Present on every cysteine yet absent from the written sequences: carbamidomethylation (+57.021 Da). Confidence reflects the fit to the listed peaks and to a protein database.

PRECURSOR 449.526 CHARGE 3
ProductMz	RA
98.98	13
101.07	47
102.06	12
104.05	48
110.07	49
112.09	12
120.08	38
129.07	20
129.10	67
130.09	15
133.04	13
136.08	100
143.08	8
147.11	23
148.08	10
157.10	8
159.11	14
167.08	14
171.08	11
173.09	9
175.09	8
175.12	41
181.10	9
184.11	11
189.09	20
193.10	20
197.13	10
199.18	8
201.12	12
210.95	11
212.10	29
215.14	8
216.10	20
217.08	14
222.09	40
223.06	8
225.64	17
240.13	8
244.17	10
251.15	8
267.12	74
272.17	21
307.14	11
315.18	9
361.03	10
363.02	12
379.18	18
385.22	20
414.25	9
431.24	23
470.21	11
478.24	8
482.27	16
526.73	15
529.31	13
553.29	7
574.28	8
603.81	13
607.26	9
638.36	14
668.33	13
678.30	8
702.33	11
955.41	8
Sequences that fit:
  MYPNYAHYCK (confidence 99%)
Modifications: only the fixed ones; Calculated mass: 1345.5584 Da; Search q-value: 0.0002; From protein: Uncharacterized protein (VSAL_I2848, B6ENB4); Position in protein: 29-38
Identified fragments: immonium Y (136.08) | a(2) (267.12) | y(1)-H2O (129.10) | immonium H (110.07) | immonium M (104.05) | y(1) (147.11) | y(8)(2+) (526.73) | y(1)-NH3 (130.09) | immonium C(cam) (133.04) | y(3) (470.21) | y(2) (307.14) | y(4) (607.26) | y(7) (955.41) | y(5) (678.30)

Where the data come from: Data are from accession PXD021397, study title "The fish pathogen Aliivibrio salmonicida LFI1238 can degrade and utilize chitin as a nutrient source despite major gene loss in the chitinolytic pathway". The sample derives from Aliivibrio salmonicida LFI1238. The study tests whether the fish pathogen Aliivibrio salmonicida LFI1238 can degrade and use chitin despite gene decay in its chitinolytic pathway. Proteomics was done on cultures grown on beta-chitin as the sole carbon source, split into supernatant, cell pellet and substrate-bound fractions, to detect the chitinase and lytic polysaccharide monooxygenases. Conditions of this sample: strain: LFI1238; medium: minimal medium with 1% beta-chitin as sole carbon source; time: mid-exponential phase. Proteins were cut into peptides with trypsin. These are HCD spectra acquired on Q Exactive.